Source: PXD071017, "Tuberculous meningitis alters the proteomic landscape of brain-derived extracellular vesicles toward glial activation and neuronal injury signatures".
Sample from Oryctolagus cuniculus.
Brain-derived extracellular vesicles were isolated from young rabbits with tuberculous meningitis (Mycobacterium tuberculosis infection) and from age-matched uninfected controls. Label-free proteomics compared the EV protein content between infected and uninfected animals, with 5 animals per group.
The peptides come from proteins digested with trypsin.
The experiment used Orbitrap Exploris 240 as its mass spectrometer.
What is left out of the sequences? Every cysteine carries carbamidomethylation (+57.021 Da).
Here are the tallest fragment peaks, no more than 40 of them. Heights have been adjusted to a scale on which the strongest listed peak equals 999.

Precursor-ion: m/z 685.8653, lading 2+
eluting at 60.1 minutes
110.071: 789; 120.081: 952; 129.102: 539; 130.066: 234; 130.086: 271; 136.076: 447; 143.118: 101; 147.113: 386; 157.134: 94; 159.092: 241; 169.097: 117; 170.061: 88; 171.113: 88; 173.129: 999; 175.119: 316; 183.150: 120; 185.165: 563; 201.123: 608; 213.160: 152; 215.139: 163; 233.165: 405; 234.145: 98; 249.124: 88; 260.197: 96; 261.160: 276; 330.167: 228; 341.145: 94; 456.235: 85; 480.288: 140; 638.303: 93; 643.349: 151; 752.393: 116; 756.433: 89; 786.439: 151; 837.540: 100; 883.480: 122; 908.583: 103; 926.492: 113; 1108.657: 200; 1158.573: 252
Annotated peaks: 129.10 [y1-H2O] | 130.09 [y1-NH3] | 136.08 [Imm-Y] | 147.11 [y1] | 185.17 [a2] | 213.16 [b2] | 260.20 [y2] | 480.29 [y4] | 643.35 [y5] | 756.43 [y6] | 1158.57 [y10]
Proposed sequence: VLGTDELYGYLK - high
Modifications: none
Molecular formula: C64H99N13O20
Calculated mass: 1369.7129 Da
Error: +2.3 ppm
Intensity explained: 30%
Backbone bonds with an ion: 6 of 11
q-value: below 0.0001
Source protein: Casein kinase II subunit alpha (CSNK2A2, G1SN56)
Neutral mass: 1369.716 Da
Order taken from the database: V1-L2, G3-E6, G9-Y10